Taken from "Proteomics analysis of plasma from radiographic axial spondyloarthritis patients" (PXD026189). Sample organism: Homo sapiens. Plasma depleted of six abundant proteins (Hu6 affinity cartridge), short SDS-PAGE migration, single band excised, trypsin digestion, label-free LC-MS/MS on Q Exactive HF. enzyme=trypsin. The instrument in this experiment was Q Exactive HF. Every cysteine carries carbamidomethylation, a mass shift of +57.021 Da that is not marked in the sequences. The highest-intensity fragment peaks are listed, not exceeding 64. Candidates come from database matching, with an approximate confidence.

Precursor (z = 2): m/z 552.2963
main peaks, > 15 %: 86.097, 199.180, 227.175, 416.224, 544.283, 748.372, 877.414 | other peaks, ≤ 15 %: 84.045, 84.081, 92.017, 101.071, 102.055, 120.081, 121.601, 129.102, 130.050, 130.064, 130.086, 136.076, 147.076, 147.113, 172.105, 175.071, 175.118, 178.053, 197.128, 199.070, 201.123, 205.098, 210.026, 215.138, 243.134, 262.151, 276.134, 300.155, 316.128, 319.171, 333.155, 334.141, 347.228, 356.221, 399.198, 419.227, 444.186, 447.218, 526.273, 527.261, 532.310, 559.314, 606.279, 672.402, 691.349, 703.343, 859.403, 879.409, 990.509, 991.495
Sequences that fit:
1) ILEGFQPSGR - almost certain, 99%
Calculated monoisotopic mass: 1102.5771 Da
Intensity explained: 84%
Bonds covered: 7 of 9
Source protein: Phosphatidylinositol-glycan-specific phospholipase D (GPLD1, P80108)
Position in protein: 440-449
Taxon: Homo sapiens
Order not shown by the fragments: S8-G9
Peak assignments: 86.097 = L/I immonium, 199.180 = a2, 877.414 = y8, 748.372 = y7, 416.224 = y4, 227.175 = b2, 544.283 = y5, 120.081 = F immonium, 243.134 = int LE, 691.349 = y6, 102.055 = E immonium, 215.138 = int LE-CO, 527.261 = y5-NH3, 859.403 = y8-H2O, 333.155 = int GFQ, 84.045 = E-H2O immonium, 399.198 = y4-NH3, 300.155 = int LEG, 276.134 = int FQ, 101.071 = Q immonium, 175.118 = y1, 526.273 = y5-H2O, 316.128 = int EGF-H2O, 319.171 = y3, 334.141 = int EGF, 356.221 = b3, 205.098 = int GF